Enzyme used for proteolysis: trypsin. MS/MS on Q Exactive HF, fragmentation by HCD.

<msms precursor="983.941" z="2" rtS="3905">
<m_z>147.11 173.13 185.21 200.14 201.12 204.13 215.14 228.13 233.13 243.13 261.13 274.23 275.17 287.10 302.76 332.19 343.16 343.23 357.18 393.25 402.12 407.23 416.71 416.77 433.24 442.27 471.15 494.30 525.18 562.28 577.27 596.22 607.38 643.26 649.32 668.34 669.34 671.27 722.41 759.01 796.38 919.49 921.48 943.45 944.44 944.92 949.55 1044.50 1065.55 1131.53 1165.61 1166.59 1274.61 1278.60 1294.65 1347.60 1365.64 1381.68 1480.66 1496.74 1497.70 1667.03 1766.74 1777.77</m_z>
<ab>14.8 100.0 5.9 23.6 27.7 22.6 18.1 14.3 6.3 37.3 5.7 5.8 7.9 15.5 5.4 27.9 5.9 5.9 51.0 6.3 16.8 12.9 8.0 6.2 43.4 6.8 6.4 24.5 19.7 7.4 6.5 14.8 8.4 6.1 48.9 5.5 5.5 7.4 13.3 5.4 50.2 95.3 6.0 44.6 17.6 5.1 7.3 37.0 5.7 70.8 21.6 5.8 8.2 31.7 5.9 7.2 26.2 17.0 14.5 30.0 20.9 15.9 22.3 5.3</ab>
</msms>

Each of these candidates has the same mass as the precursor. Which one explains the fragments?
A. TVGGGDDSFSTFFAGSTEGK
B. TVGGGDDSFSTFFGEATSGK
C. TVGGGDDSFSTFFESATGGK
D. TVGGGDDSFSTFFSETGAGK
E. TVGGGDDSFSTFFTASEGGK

D, TVGGGDDSFSTFFSETGAGK.

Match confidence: 99%
Annotation: [(147.11, "y1"), (204.13, "y2"), (275.17, "y3"), (332.19, "y4"), (433.24, "y5"), (562.28, "y6"), (649.32, "y7"), (796.38, "y8"), (943.45, "y9"), (1044.50, "y10"), (1131.53, "y11"), (1278.60, "y12"), (1365.64, "y13"), (1480.66, "y14"), (1766.74, "y18"), (201.12, "b2"), (671.27, "b8-H2O"), (173.13, "a2"), (287.10, "GGGD internal")]